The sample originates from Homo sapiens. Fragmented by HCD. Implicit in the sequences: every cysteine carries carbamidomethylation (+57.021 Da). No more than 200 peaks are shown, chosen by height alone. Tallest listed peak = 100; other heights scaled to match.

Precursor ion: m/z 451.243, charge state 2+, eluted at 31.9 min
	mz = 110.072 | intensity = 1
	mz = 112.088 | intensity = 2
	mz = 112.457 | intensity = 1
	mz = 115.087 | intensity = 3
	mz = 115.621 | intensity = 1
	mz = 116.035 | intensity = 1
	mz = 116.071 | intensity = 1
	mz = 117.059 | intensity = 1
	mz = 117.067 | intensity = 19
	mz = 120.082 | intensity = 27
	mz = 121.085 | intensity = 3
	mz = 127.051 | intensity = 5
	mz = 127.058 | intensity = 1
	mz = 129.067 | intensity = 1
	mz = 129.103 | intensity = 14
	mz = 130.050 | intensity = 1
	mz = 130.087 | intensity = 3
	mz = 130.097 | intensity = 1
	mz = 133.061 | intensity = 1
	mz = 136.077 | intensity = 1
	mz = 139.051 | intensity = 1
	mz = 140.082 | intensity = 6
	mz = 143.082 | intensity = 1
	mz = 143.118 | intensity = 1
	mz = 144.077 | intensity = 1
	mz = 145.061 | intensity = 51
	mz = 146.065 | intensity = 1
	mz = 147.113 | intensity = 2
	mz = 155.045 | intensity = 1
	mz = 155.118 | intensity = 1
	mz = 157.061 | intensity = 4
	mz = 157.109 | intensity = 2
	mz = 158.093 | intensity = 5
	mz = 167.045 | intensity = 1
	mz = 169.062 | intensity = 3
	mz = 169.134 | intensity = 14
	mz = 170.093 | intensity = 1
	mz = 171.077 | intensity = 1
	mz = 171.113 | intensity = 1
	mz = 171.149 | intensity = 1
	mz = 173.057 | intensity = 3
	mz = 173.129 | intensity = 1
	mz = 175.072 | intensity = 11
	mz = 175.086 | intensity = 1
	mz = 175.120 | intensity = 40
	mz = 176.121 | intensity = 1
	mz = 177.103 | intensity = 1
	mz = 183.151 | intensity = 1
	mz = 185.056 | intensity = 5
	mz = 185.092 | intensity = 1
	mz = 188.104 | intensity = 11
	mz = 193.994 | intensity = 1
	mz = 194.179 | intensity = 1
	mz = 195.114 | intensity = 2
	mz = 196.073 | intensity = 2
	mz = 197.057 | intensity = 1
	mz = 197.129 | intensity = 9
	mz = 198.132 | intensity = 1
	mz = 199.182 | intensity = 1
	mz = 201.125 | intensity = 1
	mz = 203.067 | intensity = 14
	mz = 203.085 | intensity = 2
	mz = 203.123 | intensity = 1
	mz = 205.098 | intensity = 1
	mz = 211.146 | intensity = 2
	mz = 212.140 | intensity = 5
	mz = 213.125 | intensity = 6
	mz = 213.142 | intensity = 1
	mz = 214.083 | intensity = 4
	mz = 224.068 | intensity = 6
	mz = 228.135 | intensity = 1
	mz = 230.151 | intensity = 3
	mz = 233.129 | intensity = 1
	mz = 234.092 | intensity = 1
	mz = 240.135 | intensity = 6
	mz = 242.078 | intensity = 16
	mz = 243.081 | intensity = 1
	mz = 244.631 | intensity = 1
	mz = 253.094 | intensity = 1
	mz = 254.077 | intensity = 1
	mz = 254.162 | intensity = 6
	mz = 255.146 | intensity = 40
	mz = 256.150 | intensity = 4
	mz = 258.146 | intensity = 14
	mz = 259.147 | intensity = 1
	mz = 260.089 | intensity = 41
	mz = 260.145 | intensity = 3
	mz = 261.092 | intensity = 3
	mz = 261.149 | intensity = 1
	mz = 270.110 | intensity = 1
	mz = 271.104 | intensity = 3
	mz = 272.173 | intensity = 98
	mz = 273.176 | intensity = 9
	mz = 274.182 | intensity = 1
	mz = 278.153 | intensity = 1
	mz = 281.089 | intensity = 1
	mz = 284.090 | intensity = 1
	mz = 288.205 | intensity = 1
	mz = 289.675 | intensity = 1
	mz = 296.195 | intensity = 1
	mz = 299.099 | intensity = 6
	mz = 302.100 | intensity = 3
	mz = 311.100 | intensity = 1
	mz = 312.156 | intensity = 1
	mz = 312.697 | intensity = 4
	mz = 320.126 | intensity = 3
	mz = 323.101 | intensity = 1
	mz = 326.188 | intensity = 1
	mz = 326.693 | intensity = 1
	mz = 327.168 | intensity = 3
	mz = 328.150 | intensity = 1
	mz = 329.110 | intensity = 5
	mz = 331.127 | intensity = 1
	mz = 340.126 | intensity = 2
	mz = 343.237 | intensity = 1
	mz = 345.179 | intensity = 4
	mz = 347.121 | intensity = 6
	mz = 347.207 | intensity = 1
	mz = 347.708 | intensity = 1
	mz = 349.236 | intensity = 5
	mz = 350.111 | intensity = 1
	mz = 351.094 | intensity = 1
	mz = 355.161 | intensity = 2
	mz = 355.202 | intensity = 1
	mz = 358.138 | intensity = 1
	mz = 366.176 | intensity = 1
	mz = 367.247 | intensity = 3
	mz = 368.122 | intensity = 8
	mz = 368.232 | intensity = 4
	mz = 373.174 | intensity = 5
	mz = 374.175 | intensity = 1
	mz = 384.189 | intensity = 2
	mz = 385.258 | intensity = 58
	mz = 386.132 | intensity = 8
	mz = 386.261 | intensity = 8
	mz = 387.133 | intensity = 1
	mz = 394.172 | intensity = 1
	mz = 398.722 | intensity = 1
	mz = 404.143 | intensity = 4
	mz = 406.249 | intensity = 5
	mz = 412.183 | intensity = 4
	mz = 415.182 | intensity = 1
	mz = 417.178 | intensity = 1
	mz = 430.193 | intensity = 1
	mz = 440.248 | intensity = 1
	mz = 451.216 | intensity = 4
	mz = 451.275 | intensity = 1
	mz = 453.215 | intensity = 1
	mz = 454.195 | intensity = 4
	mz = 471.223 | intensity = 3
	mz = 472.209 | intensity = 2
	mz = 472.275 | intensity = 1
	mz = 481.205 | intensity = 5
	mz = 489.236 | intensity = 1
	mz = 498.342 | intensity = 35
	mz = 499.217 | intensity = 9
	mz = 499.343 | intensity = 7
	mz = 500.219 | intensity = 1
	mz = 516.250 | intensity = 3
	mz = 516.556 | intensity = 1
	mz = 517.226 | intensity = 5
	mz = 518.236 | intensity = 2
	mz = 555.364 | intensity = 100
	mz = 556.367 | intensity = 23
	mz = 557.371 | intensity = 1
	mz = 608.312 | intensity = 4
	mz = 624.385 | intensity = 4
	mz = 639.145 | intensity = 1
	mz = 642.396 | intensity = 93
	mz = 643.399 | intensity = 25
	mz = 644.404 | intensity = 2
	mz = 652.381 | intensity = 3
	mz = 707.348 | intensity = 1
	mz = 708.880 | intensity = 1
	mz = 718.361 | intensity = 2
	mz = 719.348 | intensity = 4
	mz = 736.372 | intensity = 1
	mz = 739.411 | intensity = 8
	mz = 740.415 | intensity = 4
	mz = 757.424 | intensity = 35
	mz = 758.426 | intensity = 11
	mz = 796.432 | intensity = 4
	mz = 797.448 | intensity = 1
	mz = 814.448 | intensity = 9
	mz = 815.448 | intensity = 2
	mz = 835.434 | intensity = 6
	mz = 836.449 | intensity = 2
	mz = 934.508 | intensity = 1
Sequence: SGDSGLIPR
How sure: very high
Formula: C37H64N12O14
Calculated mass: 900.4665 Da
Matched intensity: 75%
Species: Homo sapiens
Peak identities: 175.120 y1; 272.173 y2; 385.258 y3; 498.342 y4; 555.364 y5; 642.396 y6; 757.424 y7; 814.448 y8; 145.061 b2; 260.089 b3; 347.121 b4; 404.143 b5; 517.226 b6; 157.109 y1-H2O; 158.093 y1-NH3; 254.162 y2-H2O; 255.146 y2-NH3; 367.247 y3-H2O; 368.232 y3-NH3; 624.385 y6-H2O; 312.697 y6-H2O++; 739.411 y7-H2O; 796.432 y8-H2O; 398.722 y8-H2O++; 127.051 b2-H2O; 242.078 b3-H2O; 329.110 b4-H2O; 386.132 b5-H2O; 499.217 b6-H2O; 117.067 a2; 489.236 a6; 143.118 internal GL-CO; 171.113 internal GL; 173.057 internal GD; 175.072 internal DS-CO; 183.151 internal IP-CO; 185.056 internal DS-H2O; 203.067 internal DS; 211.146 internal IP; 240.135 internal SGL-H2O; 258.146 internal SGL; 373.174 internal DSGL; 112.088 Imm-R-NH3; 146.065 b2 isotope; 176.121 y1 isotope; 243.081 b3-H2O isotope; 256.150 y2-NH3 isotope; 259.147 internal SGL isotope; 261.092 b3 isotope; 273.176 y2 isotope; 274.182 y2 2nd isotope; 374.175 internal DSGL isotope; 386.261 y3 isotope; 387.133 b5-H2O isotope; 499.343 y4 isotope; 500.219 b6-H2O isotope; 556.367 y5 isotope; 557.371 y5 2nd isotope; 643.399 y6 isotope; 644.404 y6 2nd isotope; 740.415 y7-H2O isotope; 758.426 y7 isotope; 815.448 y8 isotope